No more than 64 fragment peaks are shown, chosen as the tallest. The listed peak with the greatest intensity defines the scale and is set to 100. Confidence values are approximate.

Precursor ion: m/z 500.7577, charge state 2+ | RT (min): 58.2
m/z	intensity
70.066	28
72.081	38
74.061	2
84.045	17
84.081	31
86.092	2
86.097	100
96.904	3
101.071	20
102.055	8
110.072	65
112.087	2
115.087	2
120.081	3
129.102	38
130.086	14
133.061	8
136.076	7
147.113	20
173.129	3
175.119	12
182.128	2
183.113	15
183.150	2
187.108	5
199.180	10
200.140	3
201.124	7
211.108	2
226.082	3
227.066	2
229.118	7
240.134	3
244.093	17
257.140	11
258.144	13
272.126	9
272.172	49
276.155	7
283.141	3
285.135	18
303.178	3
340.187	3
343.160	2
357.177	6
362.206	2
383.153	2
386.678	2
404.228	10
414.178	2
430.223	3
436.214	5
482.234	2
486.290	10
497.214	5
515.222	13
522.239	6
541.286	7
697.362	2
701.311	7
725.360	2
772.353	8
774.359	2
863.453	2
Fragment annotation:
- y(1) +K, 147.113
- y(2) +E, 276.155
- y(4) +PI, 486.290
- y(7) +FET, 863.453
- b(2) +HF, 285.135
- b(3) +E, 414.178
- b(4) +T, 515.222
- b(6) +PI, 725.360
- y(1)-H2O, 129.102
- y(1)-NH3, 130.086
- y(2)-H2O, 258.144
- b(4)-H2O, 497.214
- a(2), 257.140
- a(6), 697.362
- internal-PIE, 340.187
- P immonium, 70.066
- T immonium, 74.061
- E-H2O immonium, 84.045
- K-NH3 immonium, 84.081
- L/I immonium, 86.097
- E immonium, 102.055
- H immonium, 110.072
- F immonium, 120.081
Top candidate: HFETPIEK
Match confidence: secure, 99%
Modified residues: none
Formula: C46H69N11O14
Calculated mass: 999.5025 Da
Precursor error: -1.7 ppm
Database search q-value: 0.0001
Measured neutral mass: 999.501 Da
Looks chimeric with: IDQVGDVAC[Carbamidomethyl]HTGAR/3 at m/z 500.24, with y(1) 175.119, b(2) 229.118, y(3) 303.178, b(3) 357.177, y(4) 404.228, y(5) 541.286, y(6) 701.311, y(7) 772.353

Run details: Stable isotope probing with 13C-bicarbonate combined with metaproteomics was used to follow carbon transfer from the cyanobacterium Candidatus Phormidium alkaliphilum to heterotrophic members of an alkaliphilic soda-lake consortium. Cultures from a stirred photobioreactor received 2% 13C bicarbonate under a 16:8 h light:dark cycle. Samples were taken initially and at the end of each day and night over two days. The sample: organism: cyanobacterial consortium (Candidatus Phormidium alkaliphilum with heterotrophic bacteria); material: cell pellet; treatment: 13C-bicarbonate (2% 13C); setting: stirred photobioreactor, 16:8 h light:dark. The digestion used trypsin. Measured on Q Exactive (HCD).